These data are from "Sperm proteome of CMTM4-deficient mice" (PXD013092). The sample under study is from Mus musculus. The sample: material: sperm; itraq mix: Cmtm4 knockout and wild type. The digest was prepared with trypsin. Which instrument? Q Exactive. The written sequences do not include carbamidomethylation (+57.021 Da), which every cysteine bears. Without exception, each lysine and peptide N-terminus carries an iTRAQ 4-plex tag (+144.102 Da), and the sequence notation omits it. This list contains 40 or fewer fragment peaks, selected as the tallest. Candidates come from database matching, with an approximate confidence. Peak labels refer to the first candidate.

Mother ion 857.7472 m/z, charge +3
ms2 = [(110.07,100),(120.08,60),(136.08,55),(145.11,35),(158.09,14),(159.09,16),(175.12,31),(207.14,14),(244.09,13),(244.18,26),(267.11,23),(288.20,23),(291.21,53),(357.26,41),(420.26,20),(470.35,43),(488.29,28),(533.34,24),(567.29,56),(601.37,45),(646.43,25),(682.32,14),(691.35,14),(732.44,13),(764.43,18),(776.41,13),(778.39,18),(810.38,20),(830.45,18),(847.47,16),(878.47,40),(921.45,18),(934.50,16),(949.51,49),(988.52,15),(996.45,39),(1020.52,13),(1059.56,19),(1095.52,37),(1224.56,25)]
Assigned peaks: {"y1": 175.12, "y5": 567.29, "y6": 682.32, "y7": 810.38, "y8": 996.45, "y9": 1095.52, "y10": 1224.56, "b1": 244.18, "b2": 357.26, "b3": 470.35, "b5": 732.44, "b6": 847.47, "b7": 934.50, "y1-NH3": 158.09, "int(QD)": 244.09, "int(EH)": 267.11, "immonium H": 110.07, "immonium F": 120.08, "immonium W": 159.09, "tag ion": 145.11}
Proposed sequence: VLIFDDSFEHEVWQDASSFR
Conf.: secure, 99%
Competing matches: n/a
Mods: only the fixed ones
Formula: C115[13C]3H167N28[15N]O36
Cleavages seen: 13 of 19
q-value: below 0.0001
Taxon: Mus musculus
Measured neutral mass: 2570.220 Da